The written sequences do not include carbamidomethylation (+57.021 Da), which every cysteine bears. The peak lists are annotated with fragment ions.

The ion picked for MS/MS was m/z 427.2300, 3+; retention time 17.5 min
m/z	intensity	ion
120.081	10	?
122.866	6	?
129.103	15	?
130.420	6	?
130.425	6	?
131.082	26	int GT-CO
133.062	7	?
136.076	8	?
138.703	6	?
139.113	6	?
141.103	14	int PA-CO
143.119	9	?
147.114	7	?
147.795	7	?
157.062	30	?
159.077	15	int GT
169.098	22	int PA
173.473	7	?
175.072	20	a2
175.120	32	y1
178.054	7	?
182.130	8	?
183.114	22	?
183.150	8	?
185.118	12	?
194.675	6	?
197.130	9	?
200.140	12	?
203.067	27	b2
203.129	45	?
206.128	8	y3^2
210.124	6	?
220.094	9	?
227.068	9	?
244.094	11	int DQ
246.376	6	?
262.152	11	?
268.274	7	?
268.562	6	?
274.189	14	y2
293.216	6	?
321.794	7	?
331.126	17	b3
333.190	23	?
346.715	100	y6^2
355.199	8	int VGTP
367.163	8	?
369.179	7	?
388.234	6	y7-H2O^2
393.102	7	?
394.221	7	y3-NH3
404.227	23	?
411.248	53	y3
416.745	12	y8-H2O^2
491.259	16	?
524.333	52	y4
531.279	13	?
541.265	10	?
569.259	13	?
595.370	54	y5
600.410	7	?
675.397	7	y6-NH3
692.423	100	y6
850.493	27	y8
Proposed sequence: SDQVGTPAIHVR, confident, 99%
PTMs: none | Molecular formula: C54H90N18O18 | Calculated mass: 1278.6680 Da | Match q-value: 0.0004 | Species: Kuenenia stuttgartiensis | Observed mass: 1278.668 Da | Order taken from the database: S1-D2, G5-T6

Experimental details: Organism: Candidatus Kuenenia stuttgartensis. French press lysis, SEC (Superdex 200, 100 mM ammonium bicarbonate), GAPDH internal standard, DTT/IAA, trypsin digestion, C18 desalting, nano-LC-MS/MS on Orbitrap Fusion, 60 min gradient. Conditions of this sample: run type: fraction series; strain: CSTR1; material: cell extract; extract: size exclusion fraction F4 (0.5 mL); fraction: F4. Digested with trypsin. The peptide ions were fragmented by HCD; the mass spectrometer was Orbitrap Fusion.